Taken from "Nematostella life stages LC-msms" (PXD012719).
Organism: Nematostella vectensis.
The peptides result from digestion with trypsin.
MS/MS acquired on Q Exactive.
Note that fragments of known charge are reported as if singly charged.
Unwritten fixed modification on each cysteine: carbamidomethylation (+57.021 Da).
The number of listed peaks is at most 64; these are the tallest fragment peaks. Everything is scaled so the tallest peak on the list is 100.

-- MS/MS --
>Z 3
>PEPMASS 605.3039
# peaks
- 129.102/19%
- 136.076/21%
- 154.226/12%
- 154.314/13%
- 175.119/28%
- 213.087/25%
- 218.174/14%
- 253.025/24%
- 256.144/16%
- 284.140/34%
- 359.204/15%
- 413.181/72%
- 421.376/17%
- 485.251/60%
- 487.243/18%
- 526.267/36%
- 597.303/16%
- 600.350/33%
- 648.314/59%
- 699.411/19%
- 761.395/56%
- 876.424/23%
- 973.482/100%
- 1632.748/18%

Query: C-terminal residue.
Residue: arginine (R).

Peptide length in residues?
14 amino acid residues.

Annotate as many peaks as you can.
175.119: y1 +R | 485.251: y3 +FY | 648.314: y4 +Y | 761.395: y5 +L | 876.424: y6 +D | 973.482: y7 +P | 487.243: y7++ | 597.303: b5 | 213.087: PD internal | 256.144: PW-CO internal | 284.140: PW internal | 413.181: PWE internal | 526.267: LPWE internal | 136.076: immonium Y

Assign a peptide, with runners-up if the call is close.
ALPWEIMPDLYFYR
Confidence: near certain
Runners-up: none close

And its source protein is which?
Small ribosomal subunit protein uS2 (v1g198553, A7RKS5), residues 192 to 205.